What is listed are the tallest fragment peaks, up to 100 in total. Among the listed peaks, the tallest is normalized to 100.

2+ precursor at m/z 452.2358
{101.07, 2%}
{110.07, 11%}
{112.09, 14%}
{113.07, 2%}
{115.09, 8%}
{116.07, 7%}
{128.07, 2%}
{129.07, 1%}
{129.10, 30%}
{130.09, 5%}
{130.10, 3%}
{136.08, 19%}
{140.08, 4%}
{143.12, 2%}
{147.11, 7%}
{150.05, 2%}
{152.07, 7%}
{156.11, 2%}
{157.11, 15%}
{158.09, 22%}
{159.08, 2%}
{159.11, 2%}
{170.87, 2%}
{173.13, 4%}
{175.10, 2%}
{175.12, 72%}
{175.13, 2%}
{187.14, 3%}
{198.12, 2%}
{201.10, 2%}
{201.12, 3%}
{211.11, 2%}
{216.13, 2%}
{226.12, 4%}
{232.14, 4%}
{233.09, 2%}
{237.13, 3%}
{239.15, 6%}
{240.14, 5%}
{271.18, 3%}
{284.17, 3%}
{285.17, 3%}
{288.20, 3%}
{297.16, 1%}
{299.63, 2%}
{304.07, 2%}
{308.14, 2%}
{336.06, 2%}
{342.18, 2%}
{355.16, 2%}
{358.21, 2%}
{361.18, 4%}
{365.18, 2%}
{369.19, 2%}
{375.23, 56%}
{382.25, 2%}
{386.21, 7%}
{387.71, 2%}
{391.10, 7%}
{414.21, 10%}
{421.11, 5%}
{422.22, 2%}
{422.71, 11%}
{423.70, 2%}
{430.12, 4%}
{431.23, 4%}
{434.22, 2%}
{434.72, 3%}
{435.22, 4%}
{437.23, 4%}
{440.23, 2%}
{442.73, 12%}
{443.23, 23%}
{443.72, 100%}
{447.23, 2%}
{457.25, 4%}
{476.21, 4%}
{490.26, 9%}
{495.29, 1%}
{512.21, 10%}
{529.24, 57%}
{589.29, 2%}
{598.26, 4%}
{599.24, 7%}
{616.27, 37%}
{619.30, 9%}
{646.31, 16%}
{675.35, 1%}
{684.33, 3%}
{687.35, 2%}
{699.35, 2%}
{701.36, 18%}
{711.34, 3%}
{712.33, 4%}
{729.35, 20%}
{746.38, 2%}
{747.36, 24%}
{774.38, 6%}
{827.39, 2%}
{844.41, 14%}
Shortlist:
* RQEDSIR 0.99
Modified residues: none; Precursor error: +0.1 ppm; Explained intensity: 64%; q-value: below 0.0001; Precursor neutral mass: 902.457 Da
Peak annotations: 443.72 precursor-NH3++ | 175.12 y1+ | 529.24 b4+ | 375.23 y3+ | 616.27 b5+ | 747.36 y6+ | 443.23 precursor-H2O++ | 158.09 y1-NH3+ | 729.35 b6+ | 701.36 a6+ | 157.11 y1-H2O+ | 112.09 imm. R-NH3 | 512.21 b4-NH3+ | 414.21 b3+ | 619.30 y5+ | 490.26 y4+ | 386.21 a3+ | 599.24 b5-NH3+ | 173.13 internal-SI-CO | 598.26 b5-H2O+ | 712.33 b6-NH3+ | 271.18 y2-NH3+ | 288.20 y2+ | 201.12 internal-SI | 711.34 b6-H2O+ | 285.17 b2+ | 299.63 b5-H2O++ | 358.21 y3-NH3+ | 365.18 b6++ | 101.07 imm. Q

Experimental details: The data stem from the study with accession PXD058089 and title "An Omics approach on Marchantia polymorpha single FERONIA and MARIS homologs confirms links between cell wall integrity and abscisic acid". The sample comes from Marchantia polymorpha. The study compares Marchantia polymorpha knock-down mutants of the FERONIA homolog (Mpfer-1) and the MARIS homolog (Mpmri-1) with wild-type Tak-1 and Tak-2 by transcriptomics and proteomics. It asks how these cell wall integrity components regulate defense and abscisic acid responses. Conditions of this sample: run type: fraction series; material: thallus with rhizoids; pooled conditions: Tak-1, Tak-2, Mpfer-1, Mpmri-1; extract: strong cation exchange fractionation; fraction: SCX fraction 8. The sample was digested using trypsin. Which instrument and fragmentation? Q Exactive Plus and HCD.